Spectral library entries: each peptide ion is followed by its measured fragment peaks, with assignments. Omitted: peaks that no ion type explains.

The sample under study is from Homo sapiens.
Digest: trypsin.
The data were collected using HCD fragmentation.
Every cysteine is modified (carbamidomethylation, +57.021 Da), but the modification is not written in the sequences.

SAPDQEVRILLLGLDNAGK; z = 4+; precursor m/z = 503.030
(102.0551 m/z, 34) imm. E; (129.1020 m/z, 39) y(1)-H2O; (130.0860 m/z, 12) y(1)-NH3; (131.0816 m/z, 69) a(2); (147.1126 m/z, 44) y(1); (159.0757 m/z, 32) b(2); (204.1343 m/z, 10) y(2); (275.1710 m/z, 9) y(3); (389.2156 m/z, 31) y(4); (498.7620 m/z, 11) b(9)++;
(617.3181 m/z, 25) y(6); (674.3452 m/z, 100) y(7); (787.4215 m/z, 11) y(8); (877.4865 m/z, 9) y(16)++
Match confidence: 99%

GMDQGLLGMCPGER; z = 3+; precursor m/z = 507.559
(101.0709 m/z, 4) imm. Q; (104.0529 m/z, 21) imm. M; (133.0427 m/z, 31) imm. C(cam); (143.1173 m/z, 7) int GL-CO; (161.0738 m/z, 16) a(2); (171.1122 m/z, 7) int GL; (175.1183 m/z, 16) y(1); (189.0687 m/z, 11) b(2); (199.1806 m/z, 7) int LL-CO; (227.1744 m/z, 4) int LL;
(229.6205 m/z, 19) y(4)++; (244.0916 m/z, 6) int DQ; (301.1101 m/z, 8) int DQG; (309.6354 m/z, 13) y(5)++; (361.1803 m/z, 11) y(3); (441.2078 m/z, 8) y(4)-NH3; (458.2341 m/z, 100) y(4); (618.2647 m/z, 27) y(5); (749.3016 m/z, 7) y(6); (772.3567 m/z, 5) b(8);
(806.3257 m/z, 29) y(7); (919.3998 m/z, 6) y(8)
Match confidence: 99%